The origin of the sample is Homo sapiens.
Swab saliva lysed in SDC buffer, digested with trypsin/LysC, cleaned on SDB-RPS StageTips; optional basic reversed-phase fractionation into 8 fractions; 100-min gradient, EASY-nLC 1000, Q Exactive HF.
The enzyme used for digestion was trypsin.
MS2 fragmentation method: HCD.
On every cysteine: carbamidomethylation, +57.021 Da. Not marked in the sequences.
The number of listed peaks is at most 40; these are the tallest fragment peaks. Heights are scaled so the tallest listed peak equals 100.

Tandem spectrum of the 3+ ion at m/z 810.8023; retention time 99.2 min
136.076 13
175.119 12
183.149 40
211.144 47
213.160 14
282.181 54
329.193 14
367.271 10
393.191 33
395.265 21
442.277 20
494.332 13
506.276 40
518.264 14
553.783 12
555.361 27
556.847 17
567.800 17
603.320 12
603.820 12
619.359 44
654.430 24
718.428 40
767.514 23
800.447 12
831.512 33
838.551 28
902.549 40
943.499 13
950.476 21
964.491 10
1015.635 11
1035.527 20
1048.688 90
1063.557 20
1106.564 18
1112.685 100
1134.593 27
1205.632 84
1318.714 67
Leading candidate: VYPHPQDLLAALPLALVLLAM(ox)R
Match confidence: confident, 99%
Modified residues: oxidation on M21
Calculated monoisotopic mass: 2429.3869 Da
Precursor error: -0.7 ppm
Matched intensity: 92%
Bonds covered: 13 of 21
Source protein: Ceramide synthase 4 (CERS4, Q9HA82)
Protein positions: 32-53
Precursor neutral mass: 2429.385 Da
Order not shown by the fragments: V1-L8, A20-M21
What each peak is: 136.076 imm. Y, 175.119 y1, 183.149 int. LP-CO, 211.144 int. LP, 213.160 int. LV, 282.181 int. ALP, 329.193 y3-CH4SO, 393.191 y3, 395.265 int. ALPL, 442.277 y4-CH4SO, 494.332 int. PLALV, 506.276 y4, 555.361 y5-CH4SO, 556.847 y10 2+, 567.800 b10 2+, 603.320 b11 2+, 603.820 b11 2+ isotope, 619.359 y5, 654.430 y6-CH4SO, 718.428 y6, 767.514 y7-CH4SO, 800.447 b15 2+, 831.512 y7, 838.551 y8-CH4SO, 902.549 y8, 950.476 b8, 1015.635 y9, 1048.688 y10-CH4SO, 1063.557 b9, 1112.685 y10, 1134.593 b10, 1205.632 b11, 1318.714 b12